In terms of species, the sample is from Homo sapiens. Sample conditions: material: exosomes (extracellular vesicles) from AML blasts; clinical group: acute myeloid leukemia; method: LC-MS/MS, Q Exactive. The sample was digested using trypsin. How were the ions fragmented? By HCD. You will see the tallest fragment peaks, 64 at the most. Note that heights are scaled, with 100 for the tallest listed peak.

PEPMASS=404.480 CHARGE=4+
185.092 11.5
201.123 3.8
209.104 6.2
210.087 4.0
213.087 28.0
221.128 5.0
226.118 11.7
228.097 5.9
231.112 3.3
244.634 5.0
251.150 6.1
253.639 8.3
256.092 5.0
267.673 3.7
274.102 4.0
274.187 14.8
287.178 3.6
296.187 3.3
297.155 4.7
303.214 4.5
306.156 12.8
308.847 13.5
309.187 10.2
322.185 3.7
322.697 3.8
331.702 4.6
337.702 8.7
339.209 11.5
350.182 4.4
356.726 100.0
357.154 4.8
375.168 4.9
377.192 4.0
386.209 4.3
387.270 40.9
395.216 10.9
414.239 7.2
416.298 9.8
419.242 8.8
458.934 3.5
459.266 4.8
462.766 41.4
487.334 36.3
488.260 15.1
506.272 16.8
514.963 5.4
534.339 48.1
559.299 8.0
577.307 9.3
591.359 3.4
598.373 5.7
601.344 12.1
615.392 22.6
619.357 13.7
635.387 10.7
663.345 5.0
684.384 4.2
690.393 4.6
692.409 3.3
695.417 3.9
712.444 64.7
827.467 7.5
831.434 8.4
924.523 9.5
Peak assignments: y6²⁺ at 356.726; y6 at 712.444; y8²⁺ at 462.766; y4 at 487.334; internal-PD at 213.087; y5 at 615.392; internal-PAHLS at 506.272; internal-PAHLSL at 619.357; y8³⁺ at 308.847; internal-PAH at 306.156; internal-PQ at 226.118; internal-PD-CO at 185.092; y3 at 416.298; y8 at 924.523; b6 at 577.307; internal-PAHL at 419.242; b6-H2O at 559.299; y7 at 827.467; y7²⁺ at 414.239; internal-AH at 209.104; internal-HL at 251.150; y14³⁺ at 514.963; y12³⁺+i at 459.266; internal-PQA at 297.155; b7 at 690.393; y2 at 303.214; b4 at 377.192; y6-NH3 at 695.417; internal-LS at 201.123; internal-AHL at 322.185; y12³⁺ at 458.934
Peptide call: APAHLSLPDPQALKR with an M+1 precursor [very likely]
Theoretical neutral mass: 1612.9049 Da
Bond coverage: 11 of 14
Protein: Progranulin (GRN, P28799)
Taxon: Homo sapiens
Measured neutral mass: 1613.891 Da (M+1 peak)
Order taken from the database: P2-A3, L5-S6, K14-R15